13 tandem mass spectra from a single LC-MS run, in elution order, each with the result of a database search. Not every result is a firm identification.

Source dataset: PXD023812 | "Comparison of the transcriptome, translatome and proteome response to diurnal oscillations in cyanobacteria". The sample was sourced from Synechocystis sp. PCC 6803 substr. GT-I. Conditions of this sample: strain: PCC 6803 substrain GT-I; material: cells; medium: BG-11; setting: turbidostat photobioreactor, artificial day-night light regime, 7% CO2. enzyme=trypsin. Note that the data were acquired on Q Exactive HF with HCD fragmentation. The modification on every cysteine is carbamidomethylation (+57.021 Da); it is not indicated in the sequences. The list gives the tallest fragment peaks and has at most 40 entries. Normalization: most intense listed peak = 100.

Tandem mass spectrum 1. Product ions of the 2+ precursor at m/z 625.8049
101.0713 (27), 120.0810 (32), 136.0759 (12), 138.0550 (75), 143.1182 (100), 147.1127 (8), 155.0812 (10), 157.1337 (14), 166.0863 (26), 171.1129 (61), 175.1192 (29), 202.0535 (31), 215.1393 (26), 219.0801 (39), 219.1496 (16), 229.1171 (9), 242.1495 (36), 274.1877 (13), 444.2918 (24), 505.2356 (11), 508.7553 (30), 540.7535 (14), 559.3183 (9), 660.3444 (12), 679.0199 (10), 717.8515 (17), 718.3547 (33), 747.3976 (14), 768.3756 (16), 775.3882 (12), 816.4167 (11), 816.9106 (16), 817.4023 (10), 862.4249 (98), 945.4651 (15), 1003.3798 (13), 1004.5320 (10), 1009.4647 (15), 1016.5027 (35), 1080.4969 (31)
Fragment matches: a2+ (143.1182), b2+ (171.1129), y1+ (175.1192), internal AM[Oxidation] (219.0801), b3+ (242.1495), y2+ (274.1877), y4+ (444.2918), y9++ (505.2356), y10-CH4SO++ (508.7553), y10++ (540.7535), y5+ (559.3183), y7+ (747.3976), y8+ (862.4249), y9-CH4SO+ (945.4651), y9+ (1009.4647), y10-CH4SO+ (1016.5027), y10+ (1080.4969)
Peptide: AVAM[Oxidation]S[Formyl]STDGLVR (low, 60%); else AVAM[Oxidation]SS[Formyl]TDGLVR (very low, 15%); else AVAM[Oxidation]SST[Formyl]DGLVR (very low, 10%)

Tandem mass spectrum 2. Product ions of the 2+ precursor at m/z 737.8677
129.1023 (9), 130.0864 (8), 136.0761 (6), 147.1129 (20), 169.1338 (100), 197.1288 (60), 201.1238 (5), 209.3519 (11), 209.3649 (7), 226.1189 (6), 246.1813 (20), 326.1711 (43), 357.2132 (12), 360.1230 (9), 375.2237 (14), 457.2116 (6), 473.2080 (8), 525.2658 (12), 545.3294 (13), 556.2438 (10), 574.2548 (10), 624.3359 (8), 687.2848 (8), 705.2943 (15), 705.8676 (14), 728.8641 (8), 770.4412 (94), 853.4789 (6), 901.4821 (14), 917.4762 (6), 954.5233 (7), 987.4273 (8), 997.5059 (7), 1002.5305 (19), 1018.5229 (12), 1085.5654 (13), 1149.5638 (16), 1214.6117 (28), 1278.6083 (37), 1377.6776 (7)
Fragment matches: y1-H2O+ (129.1023), y1-NH3+ (130.0864), y1+ (147.1129), a2+ (169.1338), b2+ (197.1288), internal PQ (226.1189), y2+ (246.1813), b3+ (326.1711), y3-H2O+ (357.2132), y3+ (375.2237), b4+ (473.2080), internal PQGIE (525.2658), y5+ (545.3294), b5-H2O+ (556.2438), b5+ (574.2548), internal PQGIEV (624.3359), b6-H2O+ (687.2848), b6+ (705.2943), p-CH4SO++ (705.8676), p-H2O++ (728.8641), y7+ (770.4412), y8+ (901.4821), b9+ (987.4273), y9+ (1002.5305), y10-CH4SO+ (1085.5654), y10+ (1149.5638), y11-CH4SO+ (1214.6117), y11+ (1278.6083), y12+ (1377.6776)
Peptide: PVEM[Oxidation]TMPQGIEVK (high, 99%)

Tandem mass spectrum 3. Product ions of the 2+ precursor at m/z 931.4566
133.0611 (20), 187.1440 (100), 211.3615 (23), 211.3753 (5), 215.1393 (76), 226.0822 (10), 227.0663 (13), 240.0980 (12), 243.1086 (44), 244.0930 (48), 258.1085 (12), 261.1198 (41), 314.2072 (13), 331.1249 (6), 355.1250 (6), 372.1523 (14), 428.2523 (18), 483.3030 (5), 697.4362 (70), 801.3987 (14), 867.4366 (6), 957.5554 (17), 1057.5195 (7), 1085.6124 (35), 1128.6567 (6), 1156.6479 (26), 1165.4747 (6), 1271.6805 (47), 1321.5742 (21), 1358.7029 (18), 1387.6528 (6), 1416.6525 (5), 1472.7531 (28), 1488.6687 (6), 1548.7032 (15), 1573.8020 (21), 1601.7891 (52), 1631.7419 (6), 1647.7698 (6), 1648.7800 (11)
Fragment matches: y1+ (133.0611), a2+ (187.1440), b2+ (215.1393), internal EQ-H2O (240.0980), y2-H2O+ (243.1086), y2-NH3+ (244.0930), internal EQ (258.1085), y2+ (261.1198), b3+ (314.2072), internal SNE (331.1249), y3-H2O+ (372.1523), b4+ (428.2523), internal VNIR (483.3030), b6+ (697.4362), b14++ (801.3987), b8+ (957.5554), b9+ (1085.6124), a10+ (1128.6567), b10+ (1156.6479), y10+ (1165.4747), b11+ (1271.6805), y11+ (1321.5742), b12+ (1358.7029), y12-H2O+ (1416.6525), b13+ (1472.7531), y13+ (1548.7032), a14+ (1573.8020), b14+ (1601.7891), y14+ (1647.7698), y14+ iso1 (1648.7800)
Peptide: TIVNIRPYQADSNEQN (high, 99%)

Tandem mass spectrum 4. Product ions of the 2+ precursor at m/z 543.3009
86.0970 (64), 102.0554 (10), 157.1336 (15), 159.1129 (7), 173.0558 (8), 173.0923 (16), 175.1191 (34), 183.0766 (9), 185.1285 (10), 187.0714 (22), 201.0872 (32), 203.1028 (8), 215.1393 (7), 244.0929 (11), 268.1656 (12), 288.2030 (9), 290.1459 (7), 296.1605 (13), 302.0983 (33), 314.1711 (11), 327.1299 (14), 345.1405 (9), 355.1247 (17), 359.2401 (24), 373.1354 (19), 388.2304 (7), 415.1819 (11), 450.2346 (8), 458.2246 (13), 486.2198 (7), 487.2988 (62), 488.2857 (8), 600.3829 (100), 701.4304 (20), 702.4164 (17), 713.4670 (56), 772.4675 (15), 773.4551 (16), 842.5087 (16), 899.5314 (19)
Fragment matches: imm L/I (86.0970), imm E (102.0554), internal AL-CO (157.1336), internal N[Deamidated]G (173.0558), y1+ (175.1191), internal AL (185.1285), b2+ (187.0714), b3+ (244.0929), y2+ (288.2030), internal N[Deamidated]GE (302.0983), a4+ (345.1405), b4-H2O+ (355.1247), y3+ (359.2401), b4+ (373.1354), internal N[Deamidated]GEI (415.1819), a5+ (458.2246), b5+ (486.2198), y4+ (487.2988), y5+ (600.3829), y6+ (713.4670), y7+ (842.5087), y8+ (899.5314)
Peptide: AN[Deamidated]GEIIQALR (high, 98%)

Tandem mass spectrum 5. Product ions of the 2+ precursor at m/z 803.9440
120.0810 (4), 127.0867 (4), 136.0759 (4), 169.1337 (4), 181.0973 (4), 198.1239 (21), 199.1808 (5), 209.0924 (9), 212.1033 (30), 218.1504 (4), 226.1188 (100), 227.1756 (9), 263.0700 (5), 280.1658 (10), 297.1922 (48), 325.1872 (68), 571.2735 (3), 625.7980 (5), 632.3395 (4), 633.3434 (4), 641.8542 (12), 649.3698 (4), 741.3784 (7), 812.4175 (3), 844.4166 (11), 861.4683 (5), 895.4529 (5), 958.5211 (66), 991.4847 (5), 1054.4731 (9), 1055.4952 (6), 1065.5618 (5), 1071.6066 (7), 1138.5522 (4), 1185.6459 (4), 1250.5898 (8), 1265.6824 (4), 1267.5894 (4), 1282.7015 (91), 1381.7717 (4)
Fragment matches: a1+ (127.0867), a2+ (198.1239), b2-NH3+ (209.0924), internal PN (212.1033), y2+ (218.1504), b2+ (226.1188), a3+ (297.1922), b3+ (325.1872), internal PGTSID (571.2735), b6-NH3+ (632.3395), y13-NH3++ (633.3434), y13++ (641.8542), b6+ (649.3698), y9+ (861.4683), y10+ (958.5211), y11+ (1071.6066), y12+ (1185.6459), y13-NH3+ (1265.6824), y13+ (1282.7015), y14+ (1381.7717)
Peptide: [Delta:H(2)C(2)]-QAVPNLPGTSIDAVAK (low, 40%)

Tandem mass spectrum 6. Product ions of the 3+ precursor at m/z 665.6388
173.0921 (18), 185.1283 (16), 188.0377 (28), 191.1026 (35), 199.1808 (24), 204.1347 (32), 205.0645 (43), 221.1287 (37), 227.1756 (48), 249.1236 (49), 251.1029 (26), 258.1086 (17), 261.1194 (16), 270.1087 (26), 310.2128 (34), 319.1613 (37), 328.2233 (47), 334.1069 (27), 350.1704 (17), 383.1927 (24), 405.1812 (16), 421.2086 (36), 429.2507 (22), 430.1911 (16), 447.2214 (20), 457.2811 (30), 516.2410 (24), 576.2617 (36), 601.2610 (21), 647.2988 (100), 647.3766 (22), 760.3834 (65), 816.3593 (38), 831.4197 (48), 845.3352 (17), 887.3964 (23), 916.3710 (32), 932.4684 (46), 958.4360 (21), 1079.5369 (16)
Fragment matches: internal TA (173.0921), internal AL (185.1283), y2+ (204.1347), b2+ (205.0645), internal FT-CO (221.1287), internal FT (249.1236), internal EQ (258.1086), b3-CH4SO+ (270.1087), y3+ (319.1613), b3+ (334.1069), internal PGID (383.1927), y4-NH3+ (430.1911), y4+ (447.2214), y5+ (576.2617), b6+ (601.2610), y6+ (647.2988), y7+ (760.3834), y8+ (831.4197), b8+ (845.3352), b9+ (916.3710), y9+ (932.4684), y10+ (1079.5369)
Peptide: GM[Oxidation]EPGIDEAFTALAEQN[Deamidated]GK (high, 99%)

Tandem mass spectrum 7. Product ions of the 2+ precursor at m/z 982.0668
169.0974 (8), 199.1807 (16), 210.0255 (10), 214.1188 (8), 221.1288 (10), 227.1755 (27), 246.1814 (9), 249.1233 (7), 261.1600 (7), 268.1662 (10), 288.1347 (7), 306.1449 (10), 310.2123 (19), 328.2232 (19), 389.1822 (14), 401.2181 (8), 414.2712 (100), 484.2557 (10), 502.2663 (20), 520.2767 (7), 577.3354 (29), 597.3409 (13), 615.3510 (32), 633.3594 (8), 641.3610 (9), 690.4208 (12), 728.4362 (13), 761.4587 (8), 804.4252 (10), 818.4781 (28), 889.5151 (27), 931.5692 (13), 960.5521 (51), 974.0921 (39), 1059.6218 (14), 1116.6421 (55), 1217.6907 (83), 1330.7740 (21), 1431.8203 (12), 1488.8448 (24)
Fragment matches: internal PA (169.0974), a2+ (199.1807), internal TF-CO (221.1288), b2+ (227.1755), y2+ (246.1814), internal TF (249.1233), internal PAV (268.1662), internal TFG-H2O (288.1347), internal TFG (306.1449), b3-H2O+ (310.2123), b3+ (328.2232), y4+ (414.2712), y5+ (577.3354), b6-H2O+ (615.3510), b6+ (633.3594), y6+ (690.4208), b7-H2O+ (728.4362), y7+ (761.4587), y8+ (818.4781), y9+ (889.5151), y10+ (960.5521), y11+ (1059.6218), y12+ (1116.6421), y13+ (1217.6907), y14+ (1330.7740), y15+ (1431.8203), y16+ (1488.8448)
Peptide: LLTFGTITGVAAGALYPAVK (high, 99%)

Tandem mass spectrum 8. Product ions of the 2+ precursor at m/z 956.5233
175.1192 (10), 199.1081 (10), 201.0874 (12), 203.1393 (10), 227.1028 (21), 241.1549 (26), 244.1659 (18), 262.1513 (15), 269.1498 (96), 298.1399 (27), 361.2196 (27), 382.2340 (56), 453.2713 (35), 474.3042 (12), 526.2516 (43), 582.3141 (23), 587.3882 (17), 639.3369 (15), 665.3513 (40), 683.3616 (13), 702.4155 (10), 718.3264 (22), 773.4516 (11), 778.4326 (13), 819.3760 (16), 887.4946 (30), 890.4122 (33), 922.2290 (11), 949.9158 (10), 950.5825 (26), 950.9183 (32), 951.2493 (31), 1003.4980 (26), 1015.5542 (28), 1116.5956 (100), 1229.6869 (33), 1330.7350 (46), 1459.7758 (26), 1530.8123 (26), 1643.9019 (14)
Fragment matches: y1+ (175.1192), internal AE (201.0874), a2+ (241.1549), y2+ (262.1513), b2+ (269.1498), y3+ (361.2196), b3+ (382.2340), b4+ (453.2713), y4+ (474.3042), b5+ (582.3141), y5+ (587.3882), b6-H2O+ (665.3513), b6+ (683.3616), y6+ (702.4155), y7+ (773.4516), b7-H2O+ (778.4326), y8+ (887.4946), y9+ (1015.5542), y10+ (1116.5956), y11+ (1229.6869), y12+ (1330.7350), y13+ (1459.7758), y14+ (1530.8123), y15+ (1643.9019)
Peptide: [Delta:H(2)C(2)]-LEIAETLTQNADLIVSR (fairly high, 90%)

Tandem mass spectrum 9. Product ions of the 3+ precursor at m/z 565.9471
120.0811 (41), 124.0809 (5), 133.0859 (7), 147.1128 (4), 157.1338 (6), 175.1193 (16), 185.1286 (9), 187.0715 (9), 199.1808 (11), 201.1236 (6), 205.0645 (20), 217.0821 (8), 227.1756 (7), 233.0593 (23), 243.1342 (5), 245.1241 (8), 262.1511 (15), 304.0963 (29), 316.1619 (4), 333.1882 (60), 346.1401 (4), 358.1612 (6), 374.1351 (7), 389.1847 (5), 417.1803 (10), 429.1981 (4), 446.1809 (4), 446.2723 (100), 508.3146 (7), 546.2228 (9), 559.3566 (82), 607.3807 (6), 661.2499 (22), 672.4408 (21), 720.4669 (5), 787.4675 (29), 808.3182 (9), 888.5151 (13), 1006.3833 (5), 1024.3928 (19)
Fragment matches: imm F (120.0811), internal AL-CO (157.1338), y1+ (175.1193), internal AL (185.1286), internal IL-CO (199.1808), internal TD (217.0821), internal IL (227.1756), internal LE (243.1342), y2-NH3+ (245.1241), y2+ (262.1511), y3-NH3+ (316.1619), y3+ (333.1882), internal LED (358.1612), internal ALED (429.1981), y4+ (446.2723), y5+ (559.3566), y6+ (672.4408), y7+ (787.4675), y8+ (888.5151)
Peptide: CAALEDFTDILLASR via the M+1 peak (fairly high, 90%)

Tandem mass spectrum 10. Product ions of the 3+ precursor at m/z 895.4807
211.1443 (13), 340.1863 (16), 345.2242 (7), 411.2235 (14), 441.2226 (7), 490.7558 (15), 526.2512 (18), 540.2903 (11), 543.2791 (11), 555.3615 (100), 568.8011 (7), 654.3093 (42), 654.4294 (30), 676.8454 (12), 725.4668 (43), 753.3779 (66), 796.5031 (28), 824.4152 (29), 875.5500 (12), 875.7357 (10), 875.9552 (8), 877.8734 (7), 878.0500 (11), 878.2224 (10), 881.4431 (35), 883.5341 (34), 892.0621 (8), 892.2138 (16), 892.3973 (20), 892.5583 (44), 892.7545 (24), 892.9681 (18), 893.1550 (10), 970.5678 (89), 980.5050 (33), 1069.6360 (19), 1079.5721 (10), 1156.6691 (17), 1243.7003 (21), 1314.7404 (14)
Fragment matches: b2+ (211.1443), b3+ (340.1863), y3+ (345.2242), b4+ (411.2235), b5+ (526.2512), y5+ (555.3615), b6+ (654.3093), y6+ (654.4294), y7+ (725.4668), b7+ (753.3779), y8+ (796.5031), b8+ (824.4152), b9+ (881.4431), y9+ (883.5341), y10+ (970.5678), b10+ (980.5050), y11+ (1069.6360), b11+ (1079.5721), y12+ (1156.6691), y13+ (1243.7003), y14+ (1314.7404)
Peptide: [Delta:H(2)C(2)]-LAEADQVAGVVGSFASSVSSAAVPIAVR (fairly high, 90%)

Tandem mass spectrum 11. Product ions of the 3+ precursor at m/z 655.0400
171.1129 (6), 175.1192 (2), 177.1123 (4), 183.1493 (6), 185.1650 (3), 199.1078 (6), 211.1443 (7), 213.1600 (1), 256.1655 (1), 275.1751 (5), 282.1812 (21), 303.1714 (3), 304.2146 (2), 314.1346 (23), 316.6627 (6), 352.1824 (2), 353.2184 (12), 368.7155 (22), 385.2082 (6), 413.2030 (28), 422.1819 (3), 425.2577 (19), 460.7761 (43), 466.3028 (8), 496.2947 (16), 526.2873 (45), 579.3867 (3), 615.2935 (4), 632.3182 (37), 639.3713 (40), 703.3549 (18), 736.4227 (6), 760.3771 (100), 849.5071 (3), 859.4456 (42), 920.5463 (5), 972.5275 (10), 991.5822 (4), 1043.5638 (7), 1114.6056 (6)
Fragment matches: a2+ (171.1129), y1+ (175.1192), internal IP-CO (183.1493), internal VI-CO (185.1650), b2+ (199.1078), internal IP (211.1443), internal VI (213.1600), internal LAA (256.1655), internal PLA (282.1812), b3+ (314.1346), y5++ (316.6627), y6++ (352.1824), internal PLAA (353.2184), a4+ (385.2082), b4+ (413.2030), y3+ (422.1819), internal PLAAL (466.3028), b5+ (526.2873), y5-NH3+ (615.2935), y5+ (632.3182), b6+ (639.3713), y6+ (703.3549), b7+ (736.4227), y7+ (760.3771), b8+ (849.5071), y8+ (859.4456), b9+ (920.5463), y9+ (972.5275), b10+ (991.5822), y10+ (1043.5638), y11+ (1114.6056)
Peptide: [Delta:H(2)C(2)]-TADVIIPLAALVGAPLCSR (fairly high, 85%)

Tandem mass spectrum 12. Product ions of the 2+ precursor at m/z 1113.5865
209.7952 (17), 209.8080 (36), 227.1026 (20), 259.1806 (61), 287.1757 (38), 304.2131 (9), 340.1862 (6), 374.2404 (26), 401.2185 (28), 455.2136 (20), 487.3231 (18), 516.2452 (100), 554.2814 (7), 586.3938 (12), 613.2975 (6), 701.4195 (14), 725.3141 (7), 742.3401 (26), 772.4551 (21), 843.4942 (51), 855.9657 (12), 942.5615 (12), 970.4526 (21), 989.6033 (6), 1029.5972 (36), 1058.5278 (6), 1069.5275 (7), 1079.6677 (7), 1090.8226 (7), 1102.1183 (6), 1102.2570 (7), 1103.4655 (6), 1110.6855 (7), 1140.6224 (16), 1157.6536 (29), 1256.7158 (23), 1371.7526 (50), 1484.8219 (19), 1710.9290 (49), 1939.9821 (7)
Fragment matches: internal PE (227.1026), a2+ (259.1806), b2+ (287.1757), internal PEI (340.1862), y4+ (374.2404), b3+ (401.2185), internal DPEI (455.2136), y5+ (487.3231), b4+ (516.2452), internal PEIDV (554.2814), y6+ (586.3938), b5+ (613.2975), y7+ (701.4195), b6-NH3+ (725.3141), b6+ (742.3401), y8+ (772.4551), y9+ (843.4942), y17++ (855.9657), y10+ (942.5615), b8+ (970.4526), y11+ (1029.5972), b9+ (1069.5275), y12-NH3+ (1140.6224), y12+ (1157.6536), y13+ (1256.7158), y14+ (1371.7526), y15+ (1484.8219), y17+ (1710.9290), y19+ (1939.9821)
Peptide: [Delta:H(2)C(2)]-LFNDPEIDVQSVAADVIGGLK (medium, 80%)

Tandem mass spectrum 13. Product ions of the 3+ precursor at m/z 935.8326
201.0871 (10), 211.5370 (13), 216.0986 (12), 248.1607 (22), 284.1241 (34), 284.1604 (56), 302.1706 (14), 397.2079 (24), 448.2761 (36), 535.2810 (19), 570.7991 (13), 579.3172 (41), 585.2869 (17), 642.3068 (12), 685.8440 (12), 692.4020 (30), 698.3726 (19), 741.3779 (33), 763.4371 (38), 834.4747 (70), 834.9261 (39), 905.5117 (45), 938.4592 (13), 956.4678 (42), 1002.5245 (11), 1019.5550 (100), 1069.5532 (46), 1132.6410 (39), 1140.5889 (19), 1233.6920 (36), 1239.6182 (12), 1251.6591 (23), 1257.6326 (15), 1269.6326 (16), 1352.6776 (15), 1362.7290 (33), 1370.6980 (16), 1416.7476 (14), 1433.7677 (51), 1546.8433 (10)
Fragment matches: internal AE (201.0871), internal SQ (216.0986), y2+ (248.1607), internal PN[Deamidated]A (284.1241), b3-H2O+ (284.1604), b3+ (302.1706), internal IPN[Deamidated]A (397.2079), y4+ (448.2761), y5+ (579.3172), b6+ (585.2869), y6+ (692.4020), b7+ (698.3726), y7+ (763.4371), y8+ (834.4747), y9+ (905.5117), y10-NH3+ (1002.5245), y10+ (1019.5550), y11+ (1132.6410), y12+ (1233.6920), b13-H2O+ (1239.6182), y25++ (1251.6591), b13+ (1257.6326), y13+ (1362.7290), y14-NH3+ (1416.7476), y14+ (1433.7677), y15+ (1546.8433)
Peptide: TSIPN[Deamidated]AISSAVSQIAETLNAAAIMSLTK via the M+2 peak (fairly high, 90%)